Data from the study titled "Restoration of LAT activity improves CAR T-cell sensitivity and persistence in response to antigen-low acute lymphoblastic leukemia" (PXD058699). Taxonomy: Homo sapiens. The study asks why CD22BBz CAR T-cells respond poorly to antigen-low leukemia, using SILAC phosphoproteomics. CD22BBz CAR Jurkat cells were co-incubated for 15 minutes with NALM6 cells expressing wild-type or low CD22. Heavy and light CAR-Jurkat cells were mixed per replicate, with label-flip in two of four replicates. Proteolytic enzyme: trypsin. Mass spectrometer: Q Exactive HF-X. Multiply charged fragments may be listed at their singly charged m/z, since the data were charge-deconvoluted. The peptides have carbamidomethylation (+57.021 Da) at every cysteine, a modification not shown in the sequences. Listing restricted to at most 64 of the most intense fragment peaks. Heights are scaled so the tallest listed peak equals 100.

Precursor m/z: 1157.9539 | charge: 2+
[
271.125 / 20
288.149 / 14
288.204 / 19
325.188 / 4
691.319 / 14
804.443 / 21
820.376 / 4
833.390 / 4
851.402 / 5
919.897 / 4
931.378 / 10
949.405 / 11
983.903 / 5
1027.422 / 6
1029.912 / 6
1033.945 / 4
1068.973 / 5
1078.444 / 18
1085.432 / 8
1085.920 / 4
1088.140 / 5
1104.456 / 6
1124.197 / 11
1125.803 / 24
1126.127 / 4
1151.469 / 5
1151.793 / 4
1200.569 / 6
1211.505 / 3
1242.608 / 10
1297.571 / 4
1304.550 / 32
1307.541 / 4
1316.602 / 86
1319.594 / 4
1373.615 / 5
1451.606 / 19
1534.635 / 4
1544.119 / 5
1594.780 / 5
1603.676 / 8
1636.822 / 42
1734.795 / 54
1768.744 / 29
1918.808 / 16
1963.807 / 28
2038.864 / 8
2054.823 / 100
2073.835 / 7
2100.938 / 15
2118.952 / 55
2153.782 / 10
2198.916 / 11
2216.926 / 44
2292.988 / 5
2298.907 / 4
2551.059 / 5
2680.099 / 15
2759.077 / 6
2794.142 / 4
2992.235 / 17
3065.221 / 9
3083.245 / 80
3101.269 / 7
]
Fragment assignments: 288.20 is y2
Plausible peptides:
* RDS[Phospho]DGANSVASYENEGAS[Phospho]GIR [20%]
* RDSDGANS[Phospho]VASYENEGAS[Phospho]GIR [15%]
* RDSDGANSVAS[Phospho]YENEGAS[Phospho]GIR [5%]
* RDS[Phospho]DGANSVAS[Phospho]YENEGASGIR [5%]
The doubt is over which residue is modified.
Observed mass: 2313.893 Da